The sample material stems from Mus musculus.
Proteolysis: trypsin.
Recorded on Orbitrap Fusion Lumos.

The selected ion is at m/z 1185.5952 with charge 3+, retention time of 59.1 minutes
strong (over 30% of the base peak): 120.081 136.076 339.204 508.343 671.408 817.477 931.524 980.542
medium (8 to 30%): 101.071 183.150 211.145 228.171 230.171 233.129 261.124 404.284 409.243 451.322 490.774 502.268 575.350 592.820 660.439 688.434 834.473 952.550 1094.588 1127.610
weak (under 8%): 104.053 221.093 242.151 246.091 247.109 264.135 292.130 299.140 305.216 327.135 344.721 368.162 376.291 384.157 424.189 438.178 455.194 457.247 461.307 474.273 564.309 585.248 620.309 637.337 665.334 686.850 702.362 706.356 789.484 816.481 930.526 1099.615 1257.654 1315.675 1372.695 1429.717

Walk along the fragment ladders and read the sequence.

For the precursor at m/z 1185.5952 in charge state 3+, the neutral mass is 3553.764 Da.

From a start of water plus a proton (19.018), the y ions read from the C-terminal end:
y1 451.322: +432.304 = K(+304.21)
y2 508.343: +57.021 = G
y3 671.408: +163.065 = Y
y4 834.473: +163.065 = Y
y5 931.524: +97.051 = P
y6 1094.588: +163.064 = Y
y7 1257.654: +163.066 = Y
Difference between MH+ and the last y ion: 2297.12 = a gap (residues unknown)

From the N-terminus, the b series, with one proton (1.007) as its origin:
b1 404.284: +403.277 = V with the terminal +304.21
b2 461.307: +57.023 = G
b3 575.350: +114.043 = N
b4 688.434: +113.084 = L/I
b5 817.477: +129.043 = E
b6 980.542: +163.065 = Y
b7 1127.610: +147.068 = F
b9 1315.675: +188.065 = a gap, perhaps G + M, or S + T
b10 1372.695: +57.020 = G
b11 1429.717: +57.022 = G

Joining the ladders at b 1429.717 and y 1257.654: 868.41 = a gap (residues unknown)

What the steps support is (tmtpro)-VGNLEYF[188.065]GG[868.41]YYPYYGK(tmtpro); they leave the rest open. Leu and Ile weigh the same, so both are written L.

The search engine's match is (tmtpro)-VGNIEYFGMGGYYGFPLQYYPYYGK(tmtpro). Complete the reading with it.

- GM: calculated 188.062, observed 188.065
- YYGFPLQ: calculated 868.412, observed 868.41
The whole peptide comes to 3553.755 Da, against 3553.764 measured.

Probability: 99%
Peak identities:
imm(Q)	101.071
imm(M)	104.053
imm(F)	120.081
imm(Y)	136.076
int PL-CO	183.150
int PL	211.145
int GY	221.093
int YP-CO	233.129
int LQ	242.151
int GMG	246.091
int YP	261.124
int QY-CO	264.135
int QY	292.130
int YY-CO	299.140
intact tag	305.216
int YY	327.135
int PLQ	339.204
int YFG	368.162
a1+	376.291
int GYY	384.157
b1+	404.284
int YYP	424.189
y1+	451.322
int QYY	455.194
b2+	461.307
int PLQY	502.268
y2+	508.343
b3+	575.350
a4+	660.439
int PLQYY	665.334
y3+	671.408
b4+	688.434
a5+	789.484
b5+	817.477
y4+	834.473
y5+	931.524
a6+	952.550
b6+	980.542
y6+	1094.588
a7+	1099.615
b7+	1127.610
y7+	1257.654
b9+	1315.675
b10+	1372.695
b11+	1429.717